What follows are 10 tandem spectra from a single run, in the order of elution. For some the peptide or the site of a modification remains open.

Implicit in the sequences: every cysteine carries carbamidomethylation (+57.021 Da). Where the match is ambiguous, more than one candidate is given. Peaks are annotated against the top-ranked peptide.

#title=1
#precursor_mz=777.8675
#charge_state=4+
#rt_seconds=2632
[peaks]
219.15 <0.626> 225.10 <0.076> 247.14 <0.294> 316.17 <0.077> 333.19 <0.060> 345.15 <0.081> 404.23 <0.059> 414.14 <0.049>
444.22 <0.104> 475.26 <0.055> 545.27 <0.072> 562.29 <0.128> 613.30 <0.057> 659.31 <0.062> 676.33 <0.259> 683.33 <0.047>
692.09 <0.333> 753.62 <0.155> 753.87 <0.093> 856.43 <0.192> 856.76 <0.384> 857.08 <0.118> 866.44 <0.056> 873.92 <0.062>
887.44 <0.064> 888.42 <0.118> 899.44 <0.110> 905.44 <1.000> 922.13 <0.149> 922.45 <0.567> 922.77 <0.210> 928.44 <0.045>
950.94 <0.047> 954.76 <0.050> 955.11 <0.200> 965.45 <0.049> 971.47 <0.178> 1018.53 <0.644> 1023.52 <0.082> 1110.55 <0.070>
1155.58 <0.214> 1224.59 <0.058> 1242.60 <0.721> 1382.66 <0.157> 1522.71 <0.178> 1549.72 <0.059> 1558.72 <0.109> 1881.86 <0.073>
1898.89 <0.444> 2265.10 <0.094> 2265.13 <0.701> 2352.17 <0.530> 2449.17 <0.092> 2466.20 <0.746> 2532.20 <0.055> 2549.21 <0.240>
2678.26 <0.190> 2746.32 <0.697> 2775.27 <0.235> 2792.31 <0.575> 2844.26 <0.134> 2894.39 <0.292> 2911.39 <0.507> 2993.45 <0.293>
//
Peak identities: -
Top hit: no peptide assigned
Neutral mass: 3107.441 Da

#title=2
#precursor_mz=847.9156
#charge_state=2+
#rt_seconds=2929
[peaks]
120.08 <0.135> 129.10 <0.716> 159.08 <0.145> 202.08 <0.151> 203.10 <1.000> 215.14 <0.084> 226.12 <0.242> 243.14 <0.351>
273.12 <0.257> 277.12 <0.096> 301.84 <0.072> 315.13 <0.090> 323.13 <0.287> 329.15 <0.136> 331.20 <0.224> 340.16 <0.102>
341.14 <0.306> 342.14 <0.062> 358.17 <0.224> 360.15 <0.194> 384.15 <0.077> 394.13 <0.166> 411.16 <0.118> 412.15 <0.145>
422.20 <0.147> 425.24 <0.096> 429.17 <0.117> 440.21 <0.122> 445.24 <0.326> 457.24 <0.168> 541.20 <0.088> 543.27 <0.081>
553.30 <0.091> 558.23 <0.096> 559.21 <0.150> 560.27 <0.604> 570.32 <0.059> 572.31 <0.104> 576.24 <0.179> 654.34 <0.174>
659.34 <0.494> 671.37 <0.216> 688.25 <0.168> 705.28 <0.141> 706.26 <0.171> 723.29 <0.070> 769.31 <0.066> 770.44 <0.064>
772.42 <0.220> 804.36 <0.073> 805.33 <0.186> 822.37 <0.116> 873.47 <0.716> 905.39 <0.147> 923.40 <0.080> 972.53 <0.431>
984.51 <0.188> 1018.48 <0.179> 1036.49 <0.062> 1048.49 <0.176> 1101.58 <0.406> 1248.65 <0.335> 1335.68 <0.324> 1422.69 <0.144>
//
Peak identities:
m/z 203.10: y2 +PS
m/z 331.20: y3 +K
m/z 445.24: y4 +N
m/z 560.27: y5 +D
m/z 659.34: y6 +V
m/z 772.42: y7 +L
m/z 873.47: y8 +T
m/z 972.53: y9 +V
m/z 1101.58: y10 +E
m/z 1248.65: y11 +F
m/z 1335.68: y12 +S
m/z 1422.69: y13 +S
m/z 159.08: b2 +TG
m/z 273.12: b3 +N
m/z 360.15: b4 +S
m/z 723.29: b7 +SFE
m/z 822.37: b8 +V
m/z 923.40: b9 +T
m/z 1036.49: b10 +L
m/z 342.14: b4-H2O
m/z 429.17: b5-H2O
m/z 576.24: b6-H2O
m/z 705.28: b7-H2O
m/z 706.26: b7-NH3
m/z 804.36: b8-H2O
m/z 805.33: b8-NH3
m/z 905.39: b9-H2O
m/z 1018.48: b10-H2O
m/z 202.08: int. NS
m/z 215.14: int. TL
m/z 243.14: int. NK
m/z 277.12: int. FE
m/z 329.15: int. VDN
m/z 358.17: int. DNK
m/z 457.24: int. VDNK
m/z 120.08: imm. F
Top hit: TGNSSFEVTLVDNKPS (firm, 99%)
Calculated mass: 1693.8159 Da; Neutral mass: 1693.817 Da; Specificity: one end was not made by the enzyme

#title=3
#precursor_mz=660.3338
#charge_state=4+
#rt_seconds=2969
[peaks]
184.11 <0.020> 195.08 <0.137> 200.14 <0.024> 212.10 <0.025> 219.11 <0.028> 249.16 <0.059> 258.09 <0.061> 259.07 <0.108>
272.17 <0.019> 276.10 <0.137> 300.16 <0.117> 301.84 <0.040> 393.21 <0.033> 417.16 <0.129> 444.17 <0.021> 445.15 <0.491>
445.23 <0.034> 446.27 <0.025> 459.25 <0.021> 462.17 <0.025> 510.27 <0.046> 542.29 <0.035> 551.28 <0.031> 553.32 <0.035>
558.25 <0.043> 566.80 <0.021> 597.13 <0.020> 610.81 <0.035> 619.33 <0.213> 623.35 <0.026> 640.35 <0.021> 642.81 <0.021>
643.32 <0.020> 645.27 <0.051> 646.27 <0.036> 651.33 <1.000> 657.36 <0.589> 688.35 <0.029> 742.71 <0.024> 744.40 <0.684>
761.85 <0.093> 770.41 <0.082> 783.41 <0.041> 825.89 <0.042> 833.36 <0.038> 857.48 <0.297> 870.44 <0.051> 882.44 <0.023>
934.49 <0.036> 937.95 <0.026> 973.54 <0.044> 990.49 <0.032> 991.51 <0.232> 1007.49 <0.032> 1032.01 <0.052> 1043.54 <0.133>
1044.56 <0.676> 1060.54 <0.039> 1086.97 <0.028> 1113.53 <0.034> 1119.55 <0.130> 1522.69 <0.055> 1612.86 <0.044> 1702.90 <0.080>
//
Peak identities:
m/z 553.32: y5
m/z 783.41: y7 +TE
m/z 870.44: y8 +S
m/z 1007.49: y9 +H
m/z 1522.69: y13
m/z 761.85: y13^2
m/z 825.89: y14^2 +K
m/z 882.44: y15^2 +L
m/z 1032.01: y18^2 +GLE
m/z 688.35: y18^3
m/z 742.71: y19^3 +Y
m/z 300.16: b3 +LGE
m/z 937.95: y16-H2O^2
Top hit: LGELYGLELKPSEW[Oxidation]HSTEGHALR (speculative, 35%)
Neutral mass: 2637.306 Da

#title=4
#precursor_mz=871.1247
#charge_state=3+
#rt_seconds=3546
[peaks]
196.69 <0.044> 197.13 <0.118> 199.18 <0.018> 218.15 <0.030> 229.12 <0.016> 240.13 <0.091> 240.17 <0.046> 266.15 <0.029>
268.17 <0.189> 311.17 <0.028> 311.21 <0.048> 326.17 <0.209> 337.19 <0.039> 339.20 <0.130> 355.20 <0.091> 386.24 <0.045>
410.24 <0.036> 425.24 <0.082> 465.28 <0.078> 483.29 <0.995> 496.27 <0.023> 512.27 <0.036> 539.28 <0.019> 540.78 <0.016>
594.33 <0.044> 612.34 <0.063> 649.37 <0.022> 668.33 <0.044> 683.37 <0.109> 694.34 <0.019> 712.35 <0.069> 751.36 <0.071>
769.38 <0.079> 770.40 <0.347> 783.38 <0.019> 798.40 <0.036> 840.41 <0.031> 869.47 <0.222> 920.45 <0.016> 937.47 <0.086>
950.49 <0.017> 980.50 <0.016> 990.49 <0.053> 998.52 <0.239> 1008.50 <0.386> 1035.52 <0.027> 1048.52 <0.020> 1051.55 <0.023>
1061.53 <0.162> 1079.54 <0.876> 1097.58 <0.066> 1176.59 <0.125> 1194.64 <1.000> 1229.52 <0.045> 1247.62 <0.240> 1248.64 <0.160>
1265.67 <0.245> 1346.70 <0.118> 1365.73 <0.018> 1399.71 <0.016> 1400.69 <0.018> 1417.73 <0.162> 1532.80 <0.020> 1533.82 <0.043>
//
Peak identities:
m/z 218.15: y2 +AK
m/z 386.24: y4 +PA
m/z 483.29: y5 +P
m/z 612.34: y6 +E
m/z 683.37: y7 +A
m/z 770.40: y8 +S
m/z 869.47: y9 +V
m/z 998.52: y10 +E
m/z 1097.58: y11 +V
m/z 1194.64: y12 +P
m/z 1265.67: y13 +A
m/z 410.24: b4
m/z 539.28: b5 +E
m/z 668.33: b6 +E
m/z 769.38: b7 +T
m/z 937.47: b9 +PA
m/z 1008.50: b10 +A
m/z 1079.54: b11 +A
m/z 1176.59: b12 +P
m/z 1247.62: b13 +A
m/z 1346.70: b14 +V
m/z 1417.73: b15 +A
m/z 594.33: y6-H2O
m/z 980.50: y10-H2O
m/z 540.78: y11-NH3^2
m/z 1248.64: y13-NH3
m/z 751.36: b7-H2O
m/z 920.45: b9-NH3
m/z 990.49: b10-H2O
m/z 1061.53: b11-H2O
m/z 1399.71: b15-H2O
m/z 1400.69: b15-NH3
m/z 1051.55: a11
m/z 197.13: int. PV
m/z 229.12: int. VE
m/z 240.13: int. PAA
m/z 266.15: int. PPA
m/z 268.17: int. PAV
m/z 311.17: int. PAAA
m/z 326.17: int. PVE
m/z 337.19: int. PPAA
m/z 339.20: int. APAV
m/z 425.24: int. PVEV
m/z 512.27: int. PVEVS
Top hit: [Glu->pyro-Glu]-EVAKEETPAAAPAVAPVEVSAEPPAAK (tentative, 45%)
Neutral mass: 2610.352 Da

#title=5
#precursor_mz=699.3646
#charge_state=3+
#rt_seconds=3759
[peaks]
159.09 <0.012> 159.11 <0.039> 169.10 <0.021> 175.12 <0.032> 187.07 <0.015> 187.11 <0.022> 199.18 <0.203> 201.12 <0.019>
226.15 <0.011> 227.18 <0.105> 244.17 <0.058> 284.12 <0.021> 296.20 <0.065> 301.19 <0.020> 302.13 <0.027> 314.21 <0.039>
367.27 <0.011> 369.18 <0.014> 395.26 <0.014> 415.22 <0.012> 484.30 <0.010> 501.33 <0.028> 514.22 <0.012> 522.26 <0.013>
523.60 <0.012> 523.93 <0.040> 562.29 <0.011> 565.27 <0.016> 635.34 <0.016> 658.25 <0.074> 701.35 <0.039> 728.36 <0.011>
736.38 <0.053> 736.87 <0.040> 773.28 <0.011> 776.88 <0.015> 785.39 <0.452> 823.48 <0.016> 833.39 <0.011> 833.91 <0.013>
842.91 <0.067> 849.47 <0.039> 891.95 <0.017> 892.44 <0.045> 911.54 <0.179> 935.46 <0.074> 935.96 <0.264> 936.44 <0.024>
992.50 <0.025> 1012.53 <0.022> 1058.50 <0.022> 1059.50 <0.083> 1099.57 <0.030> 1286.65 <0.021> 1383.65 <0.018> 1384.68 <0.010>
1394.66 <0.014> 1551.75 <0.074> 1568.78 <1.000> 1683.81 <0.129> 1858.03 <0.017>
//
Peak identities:
m/z 175.12: y1 +R
m/z 501.33: y4 +GIR
m/z 911.54: y8
m/z 1286.65: y11 +YD[Dehydrated]D
m/z 1568.78: y14 +PAN
m/z 1683.81: y15 +D
m/z 891.95: y16^2 +V
m/z 935.46: y17^2 +S
m/z 227.18: b2 +LL
m/z 314.21: b3 +S
m/z 484.30: y4-NH3
m/z 823.48: y7-NH3
m/z 1383.65: y12-NH3
m/z 1551.75: y14-NH3
m/z 296.20: b3-H2O
m/z 395.26: b4-H2O
m/z 199.18: a2
m/z 159.11: int. SV-CO
m/z 169.10: int. PA
m/z 187.07: int. DA
m/z 187.11: int. SV
m/z 201.12: int. LS
m/z 284.12: int. DPA
m/z 302.13: int. SVD
m/z 415.22: int. LSVD
m/z 658.25: int. PANYD[Dehydrated]D
Top hit: LLSVDPANYD[Dehydrated]DAPLEGIRR (tentative, 45%); LLSVDPANYDD[Dehydrated]APLEGIRR (tentative, 45%)
These differ only in where the modification sits.
Neutral mass: 2095.072 Da

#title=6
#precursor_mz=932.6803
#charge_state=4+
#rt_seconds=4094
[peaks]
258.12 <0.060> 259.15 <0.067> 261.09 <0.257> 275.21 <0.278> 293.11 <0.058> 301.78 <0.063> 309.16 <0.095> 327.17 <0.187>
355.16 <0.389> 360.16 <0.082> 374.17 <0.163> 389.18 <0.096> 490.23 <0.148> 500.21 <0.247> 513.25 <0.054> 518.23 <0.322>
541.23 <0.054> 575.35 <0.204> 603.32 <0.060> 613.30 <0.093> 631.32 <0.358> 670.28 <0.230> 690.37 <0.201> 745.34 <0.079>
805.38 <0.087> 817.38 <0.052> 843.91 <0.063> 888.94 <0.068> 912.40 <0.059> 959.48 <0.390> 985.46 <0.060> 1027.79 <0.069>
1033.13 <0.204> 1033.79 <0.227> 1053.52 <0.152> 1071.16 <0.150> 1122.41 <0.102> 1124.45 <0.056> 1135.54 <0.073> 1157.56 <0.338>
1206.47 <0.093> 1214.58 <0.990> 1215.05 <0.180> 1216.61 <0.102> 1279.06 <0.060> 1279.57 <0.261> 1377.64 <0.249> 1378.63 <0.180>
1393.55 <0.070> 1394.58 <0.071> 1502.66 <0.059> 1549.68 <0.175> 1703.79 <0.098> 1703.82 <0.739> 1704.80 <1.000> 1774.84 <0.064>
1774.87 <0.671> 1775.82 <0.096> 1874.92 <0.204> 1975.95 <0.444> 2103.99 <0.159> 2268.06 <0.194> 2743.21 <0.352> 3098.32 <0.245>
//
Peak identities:
m/z 275.21: y2 +KK
m/z 575.35: y5 +GKD
m/z 690.37: y6 +D
m/z 959.48: y9 +PGD
m/z 1157.56: y11 +PT
m/z 1214.58: y12 +G
m/z 1377.64: y13 +Y
m/z 1703.82: y16 +PTQ
m/z 1774.87: y17 +A
m/z 2103.99: y20 +ETV
m/z 389.18: b4
m/z 518.23: b5 +E
m/z 631.32: b6 +L
m/z 985.46: b9 +PEQ
m/z 843.91: y16-NH3^2
m/z 1775.82: y31-H2O^2
m/z 500.21: b5-H2O
m/z 613.30: b6-H2O
m/z 490.23: a5
m/z 261.09: int. ME
m/z 293.11: int. YE
m/z 309.16: int. PTQ-H2O
m/z 327.17: int. PTQ
m/z 355.16: int. PEQ
m/z 360.16: int. VME
m/z 374.17: int. MEL
m/z 541.23: int. PEQW
m/z 670.28: int. PEQWE
Top hit: SAVMELPEQWECYETVAPTQYGPTPGDDGKDKK picked at isotope +1 (good, 90%)
Calculated mass: 3725.6865 Da; Neutral mass: 3726.692 Da (M+1 peak)

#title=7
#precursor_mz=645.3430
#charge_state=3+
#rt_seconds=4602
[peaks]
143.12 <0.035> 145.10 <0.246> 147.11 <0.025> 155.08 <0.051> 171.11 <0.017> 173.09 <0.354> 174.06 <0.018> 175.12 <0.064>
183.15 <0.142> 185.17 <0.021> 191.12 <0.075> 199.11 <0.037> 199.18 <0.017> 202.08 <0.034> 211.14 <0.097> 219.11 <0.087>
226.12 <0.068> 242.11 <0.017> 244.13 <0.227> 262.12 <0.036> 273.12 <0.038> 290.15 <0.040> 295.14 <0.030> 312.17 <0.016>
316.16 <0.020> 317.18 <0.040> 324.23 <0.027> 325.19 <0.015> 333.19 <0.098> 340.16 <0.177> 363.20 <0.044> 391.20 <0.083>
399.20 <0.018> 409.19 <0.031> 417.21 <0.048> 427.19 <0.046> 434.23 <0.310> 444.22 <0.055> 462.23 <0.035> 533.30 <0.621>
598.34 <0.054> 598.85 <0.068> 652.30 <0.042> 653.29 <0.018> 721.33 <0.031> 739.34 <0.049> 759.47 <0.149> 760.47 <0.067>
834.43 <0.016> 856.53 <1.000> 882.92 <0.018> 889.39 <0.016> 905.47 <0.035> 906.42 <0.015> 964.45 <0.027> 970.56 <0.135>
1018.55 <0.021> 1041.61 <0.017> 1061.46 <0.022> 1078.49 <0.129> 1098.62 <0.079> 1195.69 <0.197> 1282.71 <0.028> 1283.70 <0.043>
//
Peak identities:
m/z 175.12: y1 +R
m/z 333.19: y3 +GT
m/z 434.23: y4 +T
m/z 533.30: y5 +V
m/z 759.47: y7 +LL
m/z 856.53: y8 +P
m/z 970.56: y9 +N
m/z 1041.61: y10 +A
m/z 1098.62: y11 +G
m/z 1195.69: y12 +P
m/z 598.34: y12^2
m/z 1282.71: y13 +S
m/z 173.09: b2 +TA
m/z 244.13: b3 +A
m/z 391.20: b4 +F
m/z 462.23: b5 +A
m/z 652.30: b6 +W[Trp->Kynurenin]
m/z 739.34: b7 +S
m/z 964.45: b10 +PGA
m/z 1078.49: b11 +N
m/z 316.16: y3-NH3
m/z 417.21: y4-NH3
m/z 155.08: b2-H2O
m/z 226.12: b3-H2O
m/z 444.22: b5-H2O
m/z 721.33: b7-H2O
m/z 1061.46: b11-NH3
m/z 145.10: a2
m/z 363.20: a4
m/z 183.15: int. PL-CO
m/z 191.12: int. AF-CO
m/z 211.14: int. PL
m/z 219.11: int. AF
m/z 242.11: int. SPG
m/z 262.12: int. AW[Trp->Kynurenin]
m/z 290.15: int. AAF
m/z 324.23: int. PLL
m/z 325.19: int. NPL
m/z 340.16: int. PGAN
m/z 409.19: int. FAW[Trp->Kynurenin]
m/z 1283.70: y13 iso1
Top hit: TAAFAW[Trp->Kynurenin]SPGANPLLVTGTR (good, 90%)
Calculated mass: 1933.0058 Da; Neutral mass: 1933.007 Da

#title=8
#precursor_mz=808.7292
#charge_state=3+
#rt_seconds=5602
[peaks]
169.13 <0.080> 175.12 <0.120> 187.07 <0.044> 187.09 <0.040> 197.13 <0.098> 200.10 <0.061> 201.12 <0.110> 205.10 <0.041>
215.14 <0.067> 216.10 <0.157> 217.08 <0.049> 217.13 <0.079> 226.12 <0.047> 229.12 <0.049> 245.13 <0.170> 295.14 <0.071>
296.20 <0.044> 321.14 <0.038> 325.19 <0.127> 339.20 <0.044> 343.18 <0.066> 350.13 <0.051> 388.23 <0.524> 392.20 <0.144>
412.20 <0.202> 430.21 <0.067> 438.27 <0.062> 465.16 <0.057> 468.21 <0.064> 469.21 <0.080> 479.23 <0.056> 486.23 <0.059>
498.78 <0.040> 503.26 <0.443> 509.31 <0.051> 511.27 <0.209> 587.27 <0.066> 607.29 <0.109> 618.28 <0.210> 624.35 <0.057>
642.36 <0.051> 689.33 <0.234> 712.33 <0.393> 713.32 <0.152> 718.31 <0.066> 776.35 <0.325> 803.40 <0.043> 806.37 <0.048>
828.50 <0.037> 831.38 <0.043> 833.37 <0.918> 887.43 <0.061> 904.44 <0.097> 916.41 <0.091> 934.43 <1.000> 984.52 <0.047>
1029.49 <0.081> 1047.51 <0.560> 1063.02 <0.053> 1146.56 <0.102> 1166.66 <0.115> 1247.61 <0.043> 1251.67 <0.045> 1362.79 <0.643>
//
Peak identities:
m/z 175.12: y1 +R
m/z 388.23: y3 +NV
m/z 503.26: y4 +N[Deamidated]
m/z 618.28: y5 +D
m/z 689.33: y6 +A
m/z 776.35: y7 +S
m/z 833.37: y8 +G
m/z 934.43: y9 +T
m/z 1047.51: y10 +I
m/z 1146.56: y11 +V
m/z 1247.61: y12 +T
m/z 343.18: b3 +GVW
m/z 430.21: b4 +S
m/z 642.36: b6 +VL
m/z 486.23: y4-NH3
m/z 916.41: y9-H2O
m/z 1029.49: y10-H2O
m/z 412.20: b4-H2O
m/z 511.27: b5-H2O
m/z 624.35: b6-H2O
m/z 187.07: int. DA
m/z 197.13: int. IT-H2O
m/z 201.12: int. TV
m/z 215.14: int. IT
m/z 216.10: int. GSA
m/z 217.08: int. DT
m/z 350.13: int. AYD
m/z 465.16: int. YDAD
Top hit: GVWSVLAYDADTVITGSADN[Deamidated]NVR (good, 95%)
Calculated mass: 2423.1605 Da; Neutral mass: 2423.166 Da

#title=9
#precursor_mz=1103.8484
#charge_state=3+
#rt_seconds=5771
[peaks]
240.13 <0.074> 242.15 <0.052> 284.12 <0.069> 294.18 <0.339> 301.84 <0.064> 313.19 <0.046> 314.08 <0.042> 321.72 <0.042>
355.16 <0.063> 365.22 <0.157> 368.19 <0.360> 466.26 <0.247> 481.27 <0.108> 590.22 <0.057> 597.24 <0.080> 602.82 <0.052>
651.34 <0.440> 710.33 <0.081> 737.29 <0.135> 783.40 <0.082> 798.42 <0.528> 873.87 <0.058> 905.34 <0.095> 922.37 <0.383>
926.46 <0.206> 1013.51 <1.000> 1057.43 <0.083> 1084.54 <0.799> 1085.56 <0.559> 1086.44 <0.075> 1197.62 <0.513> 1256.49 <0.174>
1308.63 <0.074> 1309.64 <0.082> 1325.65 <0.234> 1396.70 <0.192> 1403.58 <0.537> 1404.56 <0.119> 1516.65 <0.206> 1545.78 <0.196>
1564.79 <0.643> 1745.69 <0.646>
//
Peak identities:
m/z 294.18: y2 +FK
m/z 365.22: y3 +A
m/z 466.26: y4 +T
m/z 651.34: y6 +GQ
m/z 798.42: y7 +F
m/z 926.46: y8 +Q
m/z 1013.51: y9 +S
m/z 1084.54: y10 +A
m/z 1197.62: y11 +L
m/z 1396.70: y13 +AQ
m/z 1564.79: y15 +PA
m/z 590.22: b6
m/z 737.29: b7 +F
m/z 922.37: b9 +GQ
m/z 1256.49: b12 +YGN
m/z 1403.58: b13 +F
m/z 1516.65: b14 +I
m/z 1745.69: b16 +ND
m/z 905.34: b9-NH3
m/z 240.13: int. PAA
m/z 242.15: int. QL
m/z 284.12: int. DPA
m/z 313.19: int. AQL
m/z 355.16: int. DPAA
m/z 368.19: int. PAAQ
m/z 481.27: int. PAAQL
Top hit: AP[Oxidation]SGNM[Oxidation]FGQYGNFINDPAAQLASQFGQTAFK (fair, 70%)
Neutral mass: 3308.523 Da

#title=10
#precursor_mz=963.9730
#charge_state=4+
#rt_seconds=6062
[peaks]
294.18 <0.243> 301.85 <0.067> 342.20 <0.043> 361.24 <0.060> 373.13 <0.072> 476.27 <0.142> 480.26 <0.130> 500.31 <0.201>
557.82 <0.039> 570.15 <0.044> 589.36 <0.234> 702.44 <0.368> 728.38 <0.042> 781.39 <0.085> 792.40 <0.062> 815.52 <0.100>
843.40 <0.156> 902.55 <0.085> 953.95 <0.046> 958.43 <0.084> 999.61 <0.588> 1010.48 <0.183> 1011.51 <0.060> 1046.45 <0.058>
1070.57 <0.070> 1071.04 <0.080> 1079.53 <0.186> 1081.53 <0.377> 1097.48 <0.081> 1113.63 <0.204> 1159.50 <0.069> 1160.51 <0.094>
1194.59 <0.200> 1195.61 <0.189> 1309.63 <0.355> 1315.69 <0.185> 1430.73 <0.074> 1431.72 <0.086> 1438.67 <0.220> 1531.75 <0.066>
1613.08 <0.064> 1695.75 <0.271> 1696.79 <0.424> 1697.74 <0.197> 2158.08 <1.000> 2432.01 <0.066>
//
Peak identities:
m/z 361.24: y3 +TIK
m/z 476.27: y4 +D
m/z 589.36: y5 +L
m/z 702.44: y6 +I
m/z 815.52: y7 +L
m/z 902.55: y8 +S
m/z 999.61: y9 +P
m/z 500.31: y9^2
m/z 1113.63: y10 +N
m/z 1315.69: y12 +N[Deamidated]S
m/z 1430.73: y13 +D
m/z 1531.75: y14 +T
m/z 2158.08: y19
m/z 342.20: b3 +VLE
m/z 792.40: b7
m/z 1010.48: b9 +FA
m/z 1081.53: b10 +A
m/z 1194.59: b11 +L
m/z 1309.63: b12 +D
m/z 1438.67: b13 +E
m/z 1695.75: b15 +QE
m/z 1070.57: y19-H2O^2
m/z 1071.04: y19-NH3^2
m/z 1079.53: b19-NH3^2
m/z 373.13: int. DEQ
m/z 480.26: int. PPVW
Top hit: VLESPHEFAALDEQEPPVWFTDN[Deamidated]SNPSLILDTIK (good, 85%); VLESPHEFAALDEQEPPVWFTDNSN[Deamidated]PSLILDTIK (speculative, 10%)
These differ only in where the modification sits.
Calculated mass: 3851.8782 Da; Neutral mass: 3851.863 Da

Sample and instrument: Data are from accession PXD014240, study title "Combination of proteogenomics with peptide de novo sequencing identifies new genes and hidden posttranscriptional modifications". The sample analysed here came from Sordaria macrospora. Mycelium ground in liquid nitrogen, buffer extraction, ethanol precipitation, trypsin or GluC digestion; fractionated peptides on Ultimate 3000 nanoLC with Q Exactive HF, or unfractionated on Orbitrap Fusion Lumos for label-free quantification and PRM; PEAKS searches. Conditions of this sample: strain: R19027 (wild type); genotype: wild type; genome: PRJNA391581; material: mycelium; time: 7 days; medium: BMM liquid medium; method: trypsin digestion, pH 8. Cleaved with trypsin.